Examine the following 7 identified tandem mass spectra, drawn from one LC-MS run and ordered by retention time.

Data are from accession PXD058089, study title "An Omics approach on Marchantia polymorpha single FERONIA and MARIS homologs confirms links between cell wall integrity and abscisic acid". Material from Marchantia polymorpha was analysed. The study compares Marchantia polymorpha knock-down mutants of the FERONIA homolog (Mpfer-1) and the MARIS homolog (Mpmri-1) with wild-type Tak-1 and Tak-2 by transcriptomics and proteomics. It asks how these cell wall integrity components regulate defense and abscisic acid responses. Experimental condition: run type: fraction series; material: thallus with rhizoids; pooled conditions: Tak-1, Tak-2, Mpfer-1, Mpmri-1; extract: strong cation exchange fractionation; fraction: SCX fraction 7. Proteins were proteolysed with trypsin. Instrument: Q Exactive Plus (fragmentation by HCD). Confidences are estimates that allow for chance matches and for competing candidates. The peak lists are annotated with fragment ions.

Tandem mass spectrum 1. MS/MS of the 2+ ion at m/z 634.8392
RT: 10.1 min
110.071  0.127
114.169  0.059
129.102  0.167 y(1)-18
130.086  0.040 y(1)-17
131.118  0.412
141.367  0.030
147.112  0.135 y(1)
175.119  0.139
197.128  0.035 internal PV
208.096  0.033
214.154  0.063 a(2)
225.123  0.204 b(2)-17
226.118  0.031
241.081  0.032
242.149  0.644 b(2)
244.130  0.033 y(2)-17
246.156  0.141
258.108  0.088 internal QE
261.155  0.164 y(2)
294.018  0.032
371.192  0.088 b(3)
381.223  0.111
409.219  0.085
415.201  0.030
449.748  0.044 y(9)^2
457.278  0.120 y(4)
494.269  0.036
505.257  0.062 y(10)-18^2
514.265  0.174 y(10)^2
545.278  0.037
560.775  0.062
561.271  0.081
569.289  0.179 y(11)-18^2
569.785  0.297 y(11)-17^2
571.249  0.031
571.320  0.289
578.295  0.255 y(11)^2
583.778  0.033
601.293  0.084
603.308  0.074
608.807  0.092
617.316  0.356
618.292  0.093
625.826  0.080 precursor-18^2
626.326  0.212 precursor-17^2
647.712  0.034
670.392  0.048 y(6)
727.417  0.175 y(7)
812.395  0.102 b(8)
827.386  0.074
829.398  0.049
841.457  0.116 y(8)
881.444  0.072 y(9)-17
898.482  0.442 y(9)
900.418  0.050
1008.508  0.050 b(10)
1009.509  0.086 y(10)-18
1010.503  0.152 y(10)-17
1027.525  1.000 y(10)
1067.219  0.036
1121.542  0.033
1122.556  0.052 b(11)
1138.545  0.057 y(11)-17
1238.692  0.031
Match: LQEGNGGRPVNK (confidence 99%)

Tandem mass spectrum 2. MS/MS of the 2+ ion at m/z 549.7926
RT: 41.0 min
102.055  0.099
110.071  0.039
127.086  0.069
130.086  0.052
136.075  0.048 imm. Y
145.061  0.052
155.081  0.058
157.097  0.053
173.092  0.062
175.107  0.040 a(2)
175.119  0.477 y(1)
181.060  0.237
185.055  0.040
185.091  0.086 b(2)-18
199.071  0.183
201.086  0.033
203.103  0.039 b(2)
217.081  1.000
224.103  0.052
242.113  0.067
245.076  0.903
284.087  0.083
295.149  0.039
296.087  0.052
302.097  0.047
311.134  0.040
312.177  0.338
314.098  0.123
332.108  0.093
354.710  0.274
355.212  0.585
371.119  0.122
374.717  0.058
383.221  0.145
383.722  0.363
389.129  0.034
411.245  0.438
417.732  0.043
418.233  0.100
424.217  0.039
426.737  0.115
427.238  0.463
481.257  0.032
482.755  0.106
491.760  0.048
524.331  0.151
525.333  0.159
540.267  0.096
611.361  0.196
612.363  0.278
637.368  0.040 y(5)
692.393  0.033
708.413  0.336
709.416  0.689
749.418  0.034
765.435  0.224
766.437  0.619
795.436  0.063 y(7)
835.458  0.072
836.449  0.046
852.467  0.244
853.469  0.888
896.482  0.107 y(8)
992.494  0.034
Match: TTTSASYVLR (confidence 90%)

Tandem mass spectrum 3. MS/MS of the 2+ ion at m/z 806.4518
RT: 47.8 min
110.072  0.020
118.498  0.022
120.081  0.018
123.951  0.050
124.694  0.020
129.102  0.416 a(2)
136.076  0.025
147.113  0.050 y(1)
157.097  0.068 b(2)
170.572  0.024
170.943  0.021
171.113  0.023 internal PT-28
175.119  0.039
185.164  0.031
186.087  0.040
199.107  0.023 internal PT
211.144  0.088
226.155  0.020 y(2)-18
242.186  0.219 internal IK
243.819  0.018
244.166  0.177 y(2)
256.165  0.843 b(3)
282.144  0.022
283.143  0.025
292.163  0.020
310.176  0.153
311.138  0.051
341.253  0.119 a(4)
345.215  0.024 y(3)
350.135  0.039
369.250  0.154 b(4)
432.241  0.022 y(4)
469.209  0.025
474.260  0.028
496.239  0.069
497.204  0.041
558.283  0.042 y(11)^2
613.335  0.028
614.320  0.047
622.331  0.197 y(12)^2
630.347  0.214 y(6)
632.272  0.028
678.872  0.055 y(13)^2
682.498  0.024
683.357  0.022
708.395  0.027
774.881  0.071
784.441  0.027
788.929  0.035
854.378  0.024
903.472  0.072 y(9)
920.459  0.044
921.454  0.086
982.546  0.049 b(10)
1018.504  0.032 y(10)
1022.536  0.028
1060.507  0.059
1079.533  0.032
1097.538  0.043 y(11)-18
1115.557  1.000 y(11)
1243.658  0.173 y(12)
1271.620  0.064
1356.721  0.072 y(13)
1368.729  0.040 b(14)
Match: GVVIKPDSSVPTSTPK (confidence 99%)

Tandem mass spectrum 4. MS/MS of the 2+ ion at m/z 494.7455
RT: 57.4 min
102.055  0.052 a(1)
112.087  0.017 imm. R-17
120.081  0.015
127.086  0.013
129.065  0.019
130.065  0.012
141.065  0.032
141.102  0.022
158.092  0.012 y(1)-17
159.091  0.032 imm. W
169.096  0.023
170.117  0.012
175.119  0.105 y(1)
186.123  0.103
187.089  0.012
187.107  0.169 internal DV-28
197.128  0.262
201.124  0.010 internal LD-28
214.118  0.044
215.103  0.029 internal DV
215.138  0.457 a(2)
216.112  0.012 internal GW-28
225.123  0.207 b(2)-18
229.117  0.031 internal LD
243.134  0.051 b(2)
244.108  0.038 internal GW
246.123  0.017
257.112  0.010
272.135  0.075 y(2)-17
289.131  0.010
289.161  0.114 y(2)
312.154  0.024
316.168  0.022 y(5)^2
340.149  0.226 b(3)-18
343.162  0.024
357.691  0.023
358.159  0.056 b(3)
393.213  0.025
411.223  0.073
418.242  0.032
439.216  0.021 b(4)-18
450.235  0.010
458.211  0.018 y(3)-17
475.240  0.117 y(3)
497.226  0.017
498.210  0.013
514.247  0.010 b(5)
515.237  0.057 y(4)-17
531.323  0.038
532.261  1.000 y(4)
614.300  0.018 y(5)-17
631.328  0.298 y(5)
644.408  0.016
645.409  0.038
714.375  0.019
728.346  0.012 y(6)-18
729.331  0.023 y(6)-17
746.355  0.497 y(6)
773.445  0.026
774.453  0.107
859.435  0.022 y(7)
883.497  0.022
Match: ELDVGWNR (confidence 99%)
Probably mixed in: NVEILGSVR [z=2] - 214.118 b(2) | 343.162 b(3) | 418.242 y(4) | 531.323 y(5) | 644.408 y(6) | 773.445 y(7)

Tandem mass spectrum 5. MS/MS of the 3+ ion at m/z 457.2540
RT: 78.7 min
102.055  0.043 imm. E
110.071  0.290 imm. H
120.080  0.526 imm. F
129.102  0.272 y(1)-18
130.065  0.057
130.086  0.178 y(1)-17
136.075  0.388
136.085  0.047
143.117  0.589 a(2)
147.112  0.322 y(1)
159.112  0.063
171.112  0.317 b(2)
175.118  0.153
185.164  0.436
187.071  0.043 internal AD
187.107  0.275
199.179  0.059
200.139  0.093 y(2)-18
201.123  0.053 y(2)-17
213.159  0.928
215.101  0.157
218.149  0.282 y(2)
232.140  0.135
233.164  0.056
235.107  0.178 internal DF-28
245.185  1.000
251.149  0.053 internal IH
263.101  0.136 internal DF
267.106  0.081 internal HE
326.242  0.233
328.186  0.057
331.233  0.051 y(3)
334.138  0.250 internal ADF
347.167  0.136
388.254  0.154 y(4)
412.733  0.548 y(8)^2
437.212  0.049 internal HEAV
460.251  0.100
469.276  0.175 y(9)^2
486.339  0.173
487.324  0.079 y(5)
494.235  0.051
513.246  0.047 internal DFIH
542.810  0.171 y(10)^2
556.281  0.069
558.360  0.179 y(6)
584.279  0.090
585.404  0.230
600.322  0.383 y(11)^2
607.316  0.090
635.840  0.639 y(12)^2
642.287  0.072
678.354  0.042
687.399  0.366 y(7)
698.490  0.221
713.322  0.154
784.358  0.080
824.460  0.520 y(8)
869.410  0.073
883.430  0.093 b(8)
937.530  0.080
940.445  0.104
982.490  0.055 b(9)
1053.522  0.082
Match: VADFIHEAVGLAK (confidence 99%)

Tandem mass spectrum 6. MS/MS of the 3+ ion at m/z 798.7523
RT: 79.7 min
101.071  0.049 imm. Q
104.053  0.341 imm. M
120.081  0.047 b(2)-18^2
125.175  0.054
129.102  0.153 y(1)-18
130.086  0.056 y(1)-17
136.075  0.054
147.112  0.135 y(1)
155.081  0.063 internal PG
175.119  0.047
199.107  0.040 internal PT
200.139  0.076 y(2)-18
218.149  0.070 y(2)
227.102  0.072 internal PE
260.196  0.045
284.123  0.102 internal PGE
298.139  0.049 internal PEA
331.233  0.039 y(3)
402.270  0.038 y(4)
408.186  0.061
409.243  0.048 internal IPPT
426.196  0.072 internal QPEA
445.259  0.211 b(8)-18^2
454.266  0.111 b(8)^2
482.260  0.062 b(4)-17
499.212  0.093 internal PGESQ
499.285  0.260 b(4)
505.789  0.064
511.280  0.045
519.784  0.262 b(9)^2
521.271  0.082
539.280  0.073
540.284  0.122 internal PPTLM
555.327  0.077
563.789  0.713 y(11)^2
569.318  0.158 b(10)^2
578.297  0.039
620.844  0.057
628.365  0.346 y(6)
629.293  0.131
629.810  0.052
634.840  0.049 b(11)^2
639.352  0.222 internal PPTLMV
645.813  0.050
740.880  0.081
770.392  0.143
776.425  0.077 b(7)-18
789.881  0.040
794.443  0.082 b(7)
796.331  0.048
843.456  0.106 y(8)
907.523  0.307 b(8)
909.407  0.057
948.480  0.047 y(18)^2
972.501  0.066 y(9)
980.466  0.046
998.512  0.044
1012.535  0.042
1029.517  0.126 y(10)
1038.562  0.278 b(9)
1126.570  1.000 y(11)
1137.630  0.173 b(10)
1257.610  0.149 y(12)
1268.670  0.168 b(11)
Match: KQEIPPTLMVMPGESQPEALAK (confidence 99%)

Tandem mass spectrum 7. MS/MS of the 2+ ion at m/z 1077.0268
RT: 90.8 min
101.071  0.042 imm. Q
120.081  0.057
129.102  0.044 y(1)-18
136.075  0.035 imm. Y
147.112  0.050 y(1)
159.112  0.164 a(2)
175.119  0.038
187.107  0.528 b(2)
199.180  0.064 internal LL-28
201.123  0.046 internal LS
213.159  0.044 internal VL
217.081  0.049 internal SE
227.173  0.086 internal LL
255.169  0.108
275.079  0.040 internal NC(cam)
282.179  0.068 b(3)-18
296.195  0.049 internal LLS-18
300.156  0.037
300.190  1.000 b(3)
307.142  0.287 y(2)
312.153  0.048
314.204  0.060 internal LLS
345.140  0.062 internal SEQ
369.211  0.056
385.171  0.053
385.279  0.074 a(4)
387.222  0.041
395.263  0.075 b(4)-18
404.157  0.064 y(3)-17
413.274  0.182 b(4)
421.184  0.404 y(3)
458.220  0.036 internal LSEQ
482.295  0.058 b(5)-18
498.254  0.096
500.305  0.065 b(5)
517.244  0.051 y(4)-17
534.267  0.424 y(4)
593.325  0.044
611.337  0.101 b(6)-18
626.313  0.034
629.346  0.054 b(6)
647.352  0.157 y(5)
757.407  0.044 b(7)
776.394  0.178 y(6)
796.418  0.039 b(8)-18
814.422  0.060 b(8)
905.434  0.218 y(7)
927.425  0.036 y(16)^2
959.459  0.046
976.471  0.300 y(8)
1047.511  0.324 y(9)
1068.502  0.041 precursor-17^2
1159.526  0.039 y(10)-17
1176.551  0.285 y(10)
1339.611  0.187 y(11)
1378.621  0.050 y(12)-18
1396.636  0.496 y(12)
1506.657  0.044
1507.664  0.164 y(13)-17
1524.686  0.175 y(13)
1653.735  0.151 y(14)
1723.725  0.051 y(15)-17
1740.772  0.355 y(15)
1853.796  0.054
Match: SVLLSEQGYEAAEEILNC(cam)K (confidence 99%)